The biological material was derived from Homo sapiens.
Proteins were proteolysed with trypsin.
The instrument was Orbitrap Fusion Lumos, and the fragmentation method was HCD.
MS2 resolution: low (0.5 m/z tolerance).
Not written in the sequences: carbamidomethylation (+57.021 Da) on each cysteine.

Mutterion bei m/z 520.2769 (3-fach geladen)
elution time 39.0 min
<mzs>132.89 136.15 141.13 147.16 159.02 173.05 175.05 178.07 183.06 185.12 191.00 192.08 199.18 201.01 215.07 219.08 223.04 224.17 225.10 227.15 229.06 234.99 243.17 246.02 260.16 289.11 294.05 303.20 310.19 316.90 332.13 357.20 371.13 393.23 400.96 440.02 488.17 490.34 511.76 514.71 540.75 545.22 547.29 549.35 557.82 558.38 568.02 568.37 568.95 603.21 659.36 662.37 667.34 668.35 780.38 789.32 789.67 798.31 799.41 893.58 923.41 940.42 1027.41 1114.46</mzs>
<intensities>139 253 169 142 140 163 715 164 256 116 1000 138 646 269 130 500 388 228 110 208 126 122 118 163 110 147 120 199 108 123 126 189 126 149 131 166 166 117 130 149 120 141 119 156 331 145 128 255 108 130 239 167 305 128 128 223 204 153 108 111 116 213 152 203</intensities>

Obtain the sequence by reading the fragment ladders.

The precursor ion (m/z 520.2769, charge 3+) has a neutral mass of 1557.809 Da.

y ions in order from the C-terminus, measured from water plus a proton (19.018):
y1 175.05: +156.03 = R
y2 303.20: +128.15 = K/Q
y4 568.37: +265.17 = a mass that would fit H + K/Q
y5 667.34: +98.97 = V
y6 780.38: +113.04 = L/I
y7 940.42: +160.04 = C(+57.02)
y8 1027.41: +86.99 = S
y9 1114.46: +87.05 = S
MH+ minus the last y ion: 444.36 = a gap, left open

The b-ion series, read from the N-terminus, with a start of 1.007 (one proton):
b2 219.08: +218.07 = a mass that would fit A + F, or A + M(+15.99), or M + S
b3 332.13: +113.05 = L/I

From b 332.13, y 1114.46 and the neutral mass: 113.23 = L/I

Combined: [218.07 Da]LLSSCLV[265.17 Da](K/Q)R. These steps give only the mass of each gap. Mass does not tell L from I, so L stands for either.

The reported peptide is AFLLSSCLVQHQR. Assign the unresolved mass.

- AF: calculated 218.106, observed 218.07
- QH: calculated 265.117, observed 265.17
Its calculated mass is 1557.809 Da, and the precursor gives 1557.809.

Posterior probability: 99%
Identified fragments:
  175.05 y1
  303.20 y2
  568.37 y4
  667.34 y5
  780.38 y6
  940.42 y7
  1027.41 y8
  1114.46 y9
  557.82 y9 2+
  219.08 b2
  332.13 b3
  310.19 b6 2+
  923.41 y7-NH3
  201.01 b2-H2O
  191.00 a2
  668.35 y5 iso1